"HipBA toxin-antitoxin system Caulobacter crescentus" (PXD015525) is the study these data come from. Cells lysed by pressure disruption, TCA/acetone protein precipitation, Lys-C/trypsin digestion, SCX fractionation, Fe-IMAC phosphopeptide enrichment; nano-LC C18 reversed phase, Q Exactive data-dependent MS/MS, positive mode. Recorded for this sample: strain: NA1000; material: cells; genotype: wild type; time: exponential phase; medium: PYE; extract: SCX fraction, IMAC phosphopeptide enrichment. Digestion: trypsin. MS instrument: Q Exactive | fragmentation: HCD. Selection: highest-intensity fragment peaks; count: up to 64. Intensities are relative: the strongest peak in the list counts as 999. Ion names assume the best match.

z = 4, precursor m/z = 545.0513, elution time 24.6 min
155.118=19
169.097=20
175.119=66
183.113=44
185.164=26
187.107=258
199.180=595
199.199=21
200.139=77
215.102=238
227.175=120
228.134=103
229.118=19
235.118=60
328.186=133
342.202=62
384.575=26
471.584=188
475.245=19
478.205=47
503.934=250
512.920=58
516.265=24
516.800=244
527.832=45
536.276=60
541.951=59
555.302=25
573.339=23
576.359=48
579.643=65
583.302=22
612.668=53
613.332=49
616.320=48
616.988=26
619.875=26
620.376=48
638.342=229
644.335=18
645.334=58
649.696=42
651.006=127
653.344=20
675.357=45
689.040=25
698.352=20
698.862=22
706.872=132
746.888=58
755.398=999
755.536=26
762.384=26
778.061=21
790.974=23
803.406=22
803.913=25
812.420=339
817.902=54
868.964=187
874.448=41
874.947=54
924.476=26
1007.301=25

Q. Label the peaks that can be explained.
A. y1 (175.119), y9(2+) (516.800), y11(2+) (638.342), y12(2+) (706.872), y12(3+) (471.584), y13(2+) (755.398), y13(3+) (503.934), y14(2+) (812.420), y14(3+) (541.951), y15(2+) (868.964), y15(3+) (579.643), y16(3+) (612.668), y17(3+) (651.006), b2 (227.175), b3 (342.202), y12-NH3(2+) (698.352), y13-NH3(2+) (746.888), y14-NH3(2+) (803.913), a2 (199.180), int DV-CO (187.107), int LN-CO (200.139), int DV (215.102), int LN (228.134), int ID (229.118), int PH (235.118), int IDV (328.186), int PHNE (478.205)

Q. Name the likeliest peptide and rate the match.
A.
1) LIDVLNPHNEPGRLTLYGR 0.99

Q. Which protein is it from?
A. Phospho-2-dehydro-3-deoxyheptonate aldolase (CCNA_02385, A0A0H3CBY3), residues 305 to 323.

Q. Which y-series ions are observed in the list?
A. y1, y9, y11, y12, y13, y14, y15, y16 and y17.